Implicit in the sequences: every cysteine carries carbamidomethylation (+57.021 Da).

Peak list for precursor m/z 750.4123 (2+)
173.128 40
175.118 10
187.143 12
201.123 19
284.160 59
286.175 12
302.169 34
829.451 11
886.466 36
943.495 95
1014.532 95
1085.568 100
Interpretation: TVTIAAGGGLQQEVR
Estimated probability: 0.99
Modifications: none
Formula: C63H110N20O22
Source protein: Alpha-2-macroglobulin domain-containing protein (CHLRE_16g677205v5, A0A2K3CVV5)
Residues: 1613-1627
Peak identities:
1085.568 y11
1014.532 y10
943.495 y9
284.160 b3-H2O
173.128 a2
886.466 y8
302.169 b3
201.123 b2
286.175 internal-TIA
829.451 y7
175.118 y1

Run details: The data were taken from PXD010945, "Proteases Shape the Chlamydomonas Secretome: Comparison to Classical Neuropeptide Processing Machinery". The material is from Chlamydomonas reinhardtii. Enzyme used for proteolysis: trypsin. Acquisition instrument: Orbitrap Fusion.